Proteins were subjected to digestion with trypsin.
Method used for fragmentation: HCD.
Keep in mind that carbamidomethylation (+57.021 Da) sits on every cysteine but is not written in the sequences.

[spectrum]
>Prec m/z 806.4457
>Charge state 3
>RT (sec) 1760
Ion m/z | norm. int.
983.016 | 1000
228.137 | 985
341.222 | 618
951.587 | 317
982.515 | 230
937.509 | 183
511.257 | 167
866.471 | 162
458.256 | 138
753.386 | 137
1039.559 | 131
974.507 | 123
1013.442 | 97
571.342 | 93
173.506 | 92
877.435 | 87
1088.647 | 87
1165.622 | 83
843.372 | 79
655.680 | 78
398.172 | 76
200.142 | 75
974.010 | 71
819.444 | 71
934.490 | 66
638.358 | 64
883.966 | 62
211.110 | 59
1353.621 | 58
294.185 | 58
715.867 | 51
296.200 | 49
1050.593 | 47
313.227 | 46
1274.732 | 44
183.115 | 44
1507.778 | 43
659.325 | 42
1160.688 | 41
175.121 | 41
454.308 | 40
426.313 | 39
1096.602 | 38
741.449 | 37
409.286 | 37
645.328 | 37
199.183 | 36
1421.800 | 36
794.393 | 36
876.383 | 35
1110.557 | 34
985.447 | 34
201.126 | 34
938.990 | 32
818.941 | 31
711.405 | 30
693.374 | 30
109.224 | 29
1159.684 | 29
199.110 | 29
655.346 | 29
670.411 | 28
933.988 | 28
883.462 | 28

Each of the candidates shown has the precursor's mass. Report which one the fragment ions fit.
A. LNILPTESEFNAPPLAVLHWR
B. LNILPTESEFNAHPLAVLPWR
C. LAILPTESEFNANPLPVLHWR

Select B (LNILPTESEFNAHPLAVLPWR). For the b and y ions, the match counts are 10 for A, 15 for B and 1 for C.

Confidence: secure
Peak annotations: y1+ (175.12), int(PT) (199.11), a2+ (200.14), b2-NH3+ (211.11), b2+ (228.14), a3+ (313.23), b3+ (341.22), a4+ (426.31), b4+ (454.31), y3+ (458.26), y4+ (571.34), y5+ (670.41), y6+ (741.45), y14++ (818.94), y15++ (883.46), y16++ (933.99), y8+ (951.59), y17-NH3++ (974.01), y17-NH3++ 13C (974.51), y17++ (982.52), y9+ (1088.65), y10+ (1159.68), y10+ 13C (1160.69)